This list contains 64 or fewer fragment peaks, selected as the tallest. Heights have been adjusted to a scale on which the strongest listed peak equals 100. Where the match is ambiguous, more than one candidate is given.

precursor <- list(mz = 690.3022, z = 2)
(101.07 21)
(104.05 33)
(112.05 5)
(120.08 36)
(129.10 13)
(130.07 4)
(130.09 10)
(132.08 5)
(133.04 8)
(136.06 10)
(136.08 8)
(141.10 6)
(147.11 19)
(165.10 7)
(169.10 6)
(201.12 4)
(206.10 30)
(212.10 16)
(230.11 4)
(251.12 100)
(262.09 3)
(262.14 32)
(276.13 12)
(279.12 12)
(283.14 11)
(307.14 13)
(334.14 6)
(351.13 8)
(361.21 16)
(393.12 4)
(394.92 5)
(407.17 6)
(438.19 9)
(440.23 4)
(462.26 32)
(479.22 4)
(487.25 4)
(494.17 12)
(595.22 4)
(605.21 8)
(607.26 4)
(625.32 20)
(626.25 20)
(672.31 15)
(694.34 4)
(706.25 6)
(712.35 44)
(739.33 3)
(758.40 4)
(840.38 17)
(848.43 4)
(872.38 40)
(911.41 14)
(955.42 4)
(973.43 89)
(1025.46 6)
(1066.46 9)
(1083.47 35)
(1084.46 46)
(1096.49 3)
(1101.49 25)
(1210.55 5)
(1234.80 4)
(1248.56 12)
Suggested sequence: MFQTC(cam)SYTVDK (0.99)
Elemental formula: C59H90N14O20S2 | Mass error: +0.1 ppm | Backbone bonds with an ion: 10 of 10 | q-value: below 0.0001 | Protein: Serine hydroxymethyltransferase (glyA, A0A0B7GS79) | Neutral mass: 1378.590 Da
Ion assignments:
immonium Q	101.07
immonium M	104.05
immonium F	120.08
y1-H2O	129.10
y1-NH3	130.09
immonium C(cam)	133.04
immonium Y	136.08
y1	147.11
internal-TV	201.12
internal-QT-H2O	212.10
internal-QT	230.11
a2	251.12
internal-TC(cam)	262.09
y2	262.14
internal-FQ	276.13
b2	279.12
y3	361.21
b3	407.17
y4	462.26
internal-YTVD	479.22
y5	625.32
y6-H2O	694.34
y6	712.35
y7	872.38
y8-H2O	955.42
y8	973.43
y9-H2O	1083.47
y9-NH3	1084.46
y9	1101.49
y10	1248.56
Likely also present: APNANATIGMMC(cam)K, 2+, precursor 689.82. Ions: b2 169.10, b3 283.14, y2 307.14, y3 438.19, y5 626.25, y6 739.33, y7 840.38, y8 911.41, y9 1025.46, y10 1096.49

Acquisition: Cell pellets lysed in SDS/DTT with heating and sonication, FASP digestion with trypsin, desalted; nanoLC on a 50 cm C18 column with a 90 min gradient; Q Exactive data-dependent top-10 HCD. Sample details: organism: Treponema phagedenis; material: cell pellet. The digest was prepared with trypsin. Tandem mass spectra were obtained on Q Exactive.